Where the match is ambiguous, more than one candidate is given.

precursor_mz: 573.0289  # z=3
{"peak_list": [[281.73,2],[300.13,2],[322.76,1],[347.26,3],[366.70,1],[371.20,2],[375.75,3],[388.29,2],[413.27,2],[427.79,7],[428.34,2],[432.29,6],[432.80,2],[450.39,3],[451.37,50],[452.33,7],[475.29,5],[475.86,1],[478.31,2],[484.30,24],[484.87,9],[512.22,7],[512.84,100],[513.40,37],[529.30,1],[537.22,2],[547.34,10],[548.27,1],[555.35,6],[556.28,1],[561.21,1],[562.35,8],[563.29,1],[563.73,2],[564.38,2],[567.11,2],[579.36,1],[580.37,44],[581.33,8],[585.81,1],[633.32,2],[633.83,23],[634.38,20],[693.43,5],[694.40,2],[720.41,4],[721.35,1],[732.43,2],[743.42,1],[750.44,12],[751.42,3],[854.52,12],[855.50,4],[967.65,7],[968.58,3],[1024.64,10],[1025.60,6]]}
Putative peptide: (tmtpro)-EIPPLLGLEK(tmtpro)
Match probability: 0.99
Lower-ranked matches: -
Formula: C68[13C]14H139N13[15N]4O21 | Monoisotopic mass: 1716.0683 Da | Precursor mass error: -2.0 ppm | Backbone bonds with an ion: 6 of 9 | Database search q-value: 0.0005 | Species: Homo sapiens | Order taken from the database: E1-I2, P3-L5
Ions assigned: 512.84 [b(7)^2+], 451.37 [y(1)], 580.37 [y(2)], 484.30 [b(6)^2+], 634.38 [b(9)^2+], 750.44 [y(4)], 854.52 [b(5)], 1024.64 [b(7)], 547.34 [b(2)], 581.33 [y(2) isotope], 562.35 [y(2)-H2O], 967.65 [b(6)], 427.79 [b(5)^2+], 452.33 [y(1) isotope], 432.29 [y(5)^2+], 1025.60 [b(7) isotope], 693.43 [y(3)], 475.29 [b(6)-H2O^2+], 855.50 [b(5) isotope], 375.75 [y(4)^2+], 751.42 [y(4) isotope], 347.26 [y(3)^2+], 968.58 [b(6) isotope], 732.43 [y(4)-H2O], 694.40 [y(3) isotope], 563.29 [y(2)-H2O isotope], 548.27 [b(2) isotope]

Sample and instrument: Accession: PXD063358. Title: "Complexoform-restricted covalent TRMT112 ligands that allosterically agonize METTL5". The sample under study is from Homo sapiens. Chemical proteomic (activity-based protein profiling) study of bicyclopyrrolidine acrylamide stereoprobes to find proteins they engage stereoselectively in human cancer cells, leading to a TRMT112 ligand that acts only in the METTL5 complex. These runs are fractions of one TMT multiplex from protein-directed ABPP in Ramos cells pretreated with non-alkyne competitors or DMSO and then with stereomatched alkyne probes. Conditions of this sample: strain: Ramos; material: cells; extract: streptavidin enrichment of probe-labelled proteins (protein-directed ABPP); method: TMT multiplex, MS3, Orbitrap; multiplexed conditions: DMSO or competitors FWG-1A, FWG-1B, FWG-2A, FWG-2B (50 µM, 3 h) followed by alkyne probes FWG-3A, FWG-3B, FWG-4A, FWG-4B (10 µM, 1 h); fraction: 08. Proteolysis was carried out with trypsin. The technique used to fragment the peptides was CID. MS2 resolution: low (0.5 m/z tolerance).